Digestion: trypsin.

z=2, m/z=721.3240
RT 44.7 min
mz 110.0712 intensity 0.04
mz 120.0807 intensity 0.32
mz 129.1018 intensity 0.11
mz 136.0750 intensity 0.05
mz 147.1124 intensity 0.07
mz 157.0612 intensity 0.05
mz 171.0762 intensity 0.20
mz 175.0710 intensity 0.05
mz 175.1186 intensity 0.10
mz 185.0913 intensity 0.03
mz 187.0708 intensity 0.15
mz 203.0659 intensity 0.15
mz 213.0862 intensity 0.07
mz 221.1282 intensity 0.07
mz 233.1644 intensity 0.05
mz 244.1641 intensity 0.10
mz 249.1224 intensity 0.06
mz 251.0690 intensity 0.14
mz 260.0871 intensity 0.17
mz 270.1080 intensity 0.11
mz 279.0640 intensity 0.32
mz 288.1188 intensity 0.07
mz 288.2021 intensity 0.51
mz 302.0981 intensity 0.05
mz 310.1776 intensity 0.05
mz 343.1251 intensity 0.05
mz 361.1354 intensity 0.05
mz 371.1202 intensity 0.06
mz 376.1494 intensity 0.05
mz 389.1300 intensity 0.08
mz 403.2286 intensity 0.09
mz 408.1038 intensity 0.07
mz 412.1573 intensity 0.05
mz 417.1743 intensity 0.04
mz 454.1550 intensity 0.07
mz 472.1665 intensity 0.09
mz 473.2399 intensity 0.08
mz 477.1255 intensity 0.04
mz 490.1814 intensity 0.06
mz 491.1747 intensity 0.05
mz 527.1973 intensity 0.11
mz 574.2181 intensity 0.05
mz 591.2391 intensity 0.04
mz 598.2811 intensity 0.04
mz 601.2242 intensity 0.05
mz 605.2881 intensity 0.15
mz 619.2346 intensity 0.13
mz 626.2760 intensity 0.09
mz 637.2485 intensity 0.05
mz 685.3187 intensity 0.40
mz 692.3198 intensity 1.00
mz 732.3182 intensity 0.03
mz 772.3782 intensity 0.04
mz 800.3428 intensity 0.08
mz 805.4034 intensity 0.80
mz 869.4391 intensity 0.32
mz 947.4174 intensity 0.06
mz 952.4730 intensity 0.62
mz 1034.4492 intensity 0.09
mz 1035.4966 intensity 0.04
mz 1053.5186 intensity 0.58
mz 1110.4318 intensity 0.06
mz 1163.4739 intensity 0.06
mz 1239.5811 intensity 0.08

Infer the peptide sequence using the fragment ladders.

A precursor at m/z 721.3240 with charge 2+ means a neutral mass of 1440.633 Da.

The y-ion series, read from the C-terminus, with a start of 19.018 (water plus a proton):
y1 175.1186: +156.1008 = R
y2 288.2021: +113.0835 = L/I
y3 403.2286: +115.0265 = D
y5 605.2881: +202.0595 = maybe A + M, or D + S; order not shown
y6 692.3198: +87.0317 = S
y7 805.4034: +113.0836 = L/I
y8 952.4730: +147.0696 = F
y9 1053.5186: +101.0456 = T
y 1239.5811: +186.0625 = maybe W, or A + D, or E + G; order not shown
Step from the last y ion to MH+: 202.06 = maybe A + M, or D + S; order not shown

b series, N-terminal end first, starting from the mass of a proton (1.007):
b2 203.0659: +202.0586 = maybe A + M, or D + S; order not shown
b3 260.0871: +57.0212 = G
b4 389.1300: +129.0429 = E
b5 490.1814: +101.0514 = T
b6 637.2485: +147.0671 = F

These singly charged ions give only part of the sequence: <202.0586>GETFLS<202.0595>DLR. Mass does not tell L from I, so L stands for either.

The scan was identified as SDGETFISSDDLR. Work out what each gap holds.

SD weighs 202.059, for the gap of 202.0586.
SD weighs 202.059, for the gap of 202.0595.
Its calculated mass is 1440.637 Da, and the precursor gives 1440.633.

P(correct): 99%
Labelled peaks: 120.0807 imm(F) | 175.0710 a_2 | 175.1186 y_1 | 187.0708 int(GE) | 203.0659 b_2 | 221.1282 int(TF-CO) | 249.1224 int(TF) | 260.0871 b_3 | 270.1080 int(GET-H2O) | 288.1188 int(GET) | 288.2021 y_2 | 302.0981 int(DGE) | 361.1354 a_4 | 371.1202 b_4-H2O | 389.1300 b_4 | 403.2286 y_3 | 472.1665 b_5-H2O | 490.1814 b_5 | 605.2881 y_5 | 619.2346 b_6-H2O | 637.2485 b_6 | 692.3198 y_6 | 732.3182 b_7-H2O | 805.4034 y_7 | 952.4730 y_8 | 1053.5186 y_9 | 1239.5811 y_11